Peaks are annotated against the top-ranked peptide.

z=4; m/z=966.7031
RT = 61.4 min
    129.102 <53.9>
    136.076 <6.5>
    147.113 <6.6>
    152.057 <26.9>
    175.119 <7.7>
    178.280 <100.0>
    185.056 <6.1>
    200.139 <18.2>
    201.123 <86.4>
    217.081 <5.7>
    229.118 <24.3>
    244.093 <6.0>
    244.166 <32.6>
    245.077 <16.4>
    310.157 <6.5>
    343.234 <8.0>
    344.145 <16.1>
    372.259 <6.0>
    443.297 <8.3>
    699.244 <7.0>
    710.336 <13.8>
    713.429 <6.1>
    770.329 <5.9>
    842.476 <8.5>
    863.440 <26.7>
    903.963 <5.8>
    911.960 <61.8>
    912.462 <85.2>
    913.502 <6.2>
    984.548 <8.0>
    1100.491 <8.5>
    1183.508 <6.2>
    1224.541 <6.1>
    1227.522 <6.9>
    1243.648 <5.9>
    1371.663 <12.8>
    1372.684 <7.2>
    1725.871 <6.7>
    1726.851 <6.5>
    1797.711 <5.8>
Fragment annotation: 147.113 = y1 +K | 244.166 = y2 +P | 372.259 = y3 +K | 443.297 = y4 +A | 713.429 = y7 +NGV | 842.476 = y8 +E | 913.502 = y9 +A | 984.548 = y10 +A | 1371.663 = y13 +EEE | 1725.871 = y17 | 863.440 = y17++ | 911.960 = y18++ +P | 229.118 = b2 +DL | 344.145 = b3 +D | 1100.491 = b9 | 129.102 = y1-H2O | 699.244 = b6-NH3 | 201.123 = a2 | 200.139 = internal-AK | 217.081 = internal-DE-CO | 244.093 = internal-EN | 245.077 = internal-DE | 912.462 = y18++ iso1
Proposed sequence: DLDENEVERPEEENASANPPSGIEEEAAENGVAKPK (fairly high, 90%)
Formula: C159H251N45O67; Calculated mass: 3862.7617 Da; Error: +5.6 ppm; Matched intensity: 69%; Protein's organism: Mus musculus; Stretches of unproven order: D1-L2, E4-R9, P10-N18, P20-I23, N30-V32

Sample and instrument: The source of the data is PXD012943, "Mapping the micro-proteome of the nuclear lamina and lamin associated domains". The sample was prepared from Mus musculus. The protease used was trypsin. Spectra from LTQ Orbitrap, fragmentation method HCD.